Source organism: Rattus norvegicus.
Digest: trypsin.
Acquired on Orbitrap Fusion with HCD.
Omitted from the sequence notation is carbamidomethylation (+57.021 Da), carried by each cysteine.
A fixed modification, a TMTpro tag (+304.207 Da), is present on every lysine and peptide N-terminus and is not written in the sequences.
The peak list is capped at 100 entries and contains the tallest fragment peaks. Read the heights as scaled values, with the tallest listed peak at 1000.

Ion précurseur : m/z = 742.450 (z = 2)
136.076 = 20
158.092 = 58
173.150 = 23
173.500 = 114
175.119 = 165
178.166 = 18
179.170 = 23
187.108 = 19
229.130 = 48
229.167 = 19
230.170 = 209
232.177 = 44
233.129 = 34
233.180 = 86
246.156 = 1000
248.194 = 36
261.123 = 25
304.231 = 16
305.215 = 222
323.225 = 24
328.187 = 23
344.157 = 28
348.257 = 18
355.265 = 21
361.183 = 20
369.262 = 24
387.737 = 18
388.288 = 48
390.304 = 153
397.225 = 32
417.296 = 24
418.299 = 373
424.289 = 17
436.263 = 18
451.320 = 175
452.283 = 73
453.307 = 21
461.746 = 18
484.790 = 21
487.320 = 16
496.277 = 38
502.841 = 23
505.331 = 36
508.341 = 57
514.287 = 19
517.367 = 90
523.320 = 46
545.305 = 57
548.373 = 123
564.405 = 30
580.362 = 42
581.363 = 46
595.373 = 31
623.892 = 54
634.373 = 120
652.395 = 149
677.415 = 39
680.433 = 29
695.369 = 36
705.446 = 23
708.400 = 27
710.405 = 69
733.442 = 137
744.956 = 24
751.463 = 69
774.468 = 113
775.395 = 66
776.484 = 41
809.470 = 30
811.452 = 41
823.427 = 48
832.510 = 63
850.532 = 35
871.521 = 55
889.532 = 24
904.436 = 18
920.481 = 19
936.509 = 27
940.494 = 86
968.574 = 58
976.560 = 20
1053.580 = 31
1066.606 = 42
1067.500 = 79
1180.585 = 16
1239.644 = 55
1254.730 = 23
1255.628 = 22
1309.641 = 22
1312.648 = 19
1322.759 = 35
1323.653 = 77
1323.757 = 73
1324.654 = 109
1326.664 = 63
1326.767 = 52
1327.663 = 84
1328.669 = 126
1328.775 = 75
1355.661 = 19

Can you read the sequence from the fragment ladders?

The precursor, m/z 742.450 with charge state 2+, has neutral mass 1482.885 Da.

y ladder (C-terminus first), start = water + proton (19.018):
y1 451.320: +432.302 = K(+304.21)
y2 508.341: +57.021 = G
y3 595.373: +87.032 = S
y4 652.395: +57.022 = G
y5 751.463: +99.068 = V
y6 850.532: +99.069 = V
y8 1066.606: +216.074 = a gap consistent with D + T, or E + S
Subtracting the last y ion from MH+: 417.29 = L/I with the terminal +304.21

b series from the N-terminal end, starting value H+ (1.007):
b1 418.299: +417.292 = L/I with the terminal +304.21
b2 505.331: +87.032 = S
b3 634.373: +129.042 = E
b4 733.442: +99.069 = V
b5 832.510: +99.068 = V
b6 889.532: +57.022 = G
b7 976.560: +87.028 = S
Remaining mass between the last b ion and MH+ - H2O: 489.32 = a gap consistent with G + K(+304.21)

Match: LSEVVGSGK, calculated mass 1482.890 Da. These steps cannot tell L from I.

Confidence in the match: almost certain
Marked peaks: 451.32 -> y1, 508.34 -> y2, 595.37 -> y3, 652.40 -> y4, 751.46 -> y5, 850.53 -> y6, 1066.61 -> y8, 418.30 -> b1, 505.33 -> b2, 634.37 -> b3, 733.44 -> b4, 832.51 -> b5, 889.53 -> b6, 976.56 -> b7, 487.32 -> b2-H2O, 871.52 -> b6-H2O, 390.30 -> a1, 705.45 -> a4, 328.19 -> int EVV, 305.22 -> cleaved tag